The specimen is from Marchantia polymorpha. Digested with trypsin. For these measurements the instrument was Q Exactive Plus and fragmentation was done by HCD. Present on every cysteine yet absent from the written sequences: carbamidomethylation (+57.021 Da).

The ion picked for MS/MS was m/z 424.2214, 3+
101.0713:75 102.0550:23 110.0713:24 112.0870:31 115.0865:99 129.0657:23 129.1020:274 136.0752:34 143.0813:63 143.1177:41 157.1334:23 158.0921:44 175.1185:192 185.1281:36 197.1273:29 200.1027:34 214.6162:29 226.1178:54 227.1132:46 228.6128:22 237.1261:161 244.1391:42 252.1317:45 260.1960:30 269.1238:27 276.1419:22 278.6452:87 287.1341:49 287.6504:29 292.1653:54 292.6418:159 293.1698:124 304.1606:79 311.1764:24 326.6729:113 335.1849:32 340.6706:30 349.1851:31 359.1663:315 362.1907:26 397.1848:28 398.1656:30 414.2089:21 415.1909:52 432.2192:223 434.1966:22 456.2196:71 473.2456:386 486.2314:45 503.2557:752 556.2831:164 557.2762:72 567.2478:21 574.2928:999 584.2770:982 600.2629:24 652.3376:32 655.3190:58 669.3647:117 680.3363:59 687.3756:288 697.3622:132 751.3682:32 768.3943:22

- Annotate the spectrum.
  m/z 574.2928: y5
m/z 584.2770: b5
m/z 503.2557: y4
m/z 359.1663: b3
m/z 687.3756: y6
m/z 432.2192: y3
m/z 175.1185: y1
m/z 556.2831: y5-H2O
m/z 292.6418: b5++
m/z 697.3622: b6
m/z 669.3647: y6-H2O
m/z 115.0865: internal AA-CO
m/z 278.6452: y5-H2O++
m/z 304.1606: y2
m/z 101.0713: immonium Q
m/z 456.2196: b4
m/z 143.0813: internal AA
m/z 680.3363: b6-NH3
m/z 226.1178: internal PQ
m/z 415.1909: y3-NH3
m/z 287.1341: y2-NH3
m/z 227.1132: b2-NH3
m/z 252.1317: y4++
m/z 486.2314: y4-NH3
m/z 158.0921: y1-NH3
m/z 244.1391: b2
m/z 185.1281: internal IA
m/z 200.1027: internal AQ
m/z 751.3682: b7-NH3
m/z 335.1849: y6-H2O++
m/z 112.0870: immonium R-NH3
m/z 349.1851: b6++
m/z 340.6706: b6-NH3++
m/z 287.6504: y5++
m/z 157.1334: internal IA-CO
m/z 102.0550: immonium E
m/z 228.6128: b4++
m/z 768.3943: b7
m/z 567.2478: b5-NH3
m/z 414.2089: y3-H2O

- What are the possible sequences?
  SRDPQIAAQER, 0.99

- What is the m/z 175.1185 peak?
  mz=175.1185; ion=y1; description=the last residue (R), charge 1+

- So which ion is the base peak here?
  Ion y5 is the peak at m/z 574.2928: the last 5 residues (AAQER), charge 1+.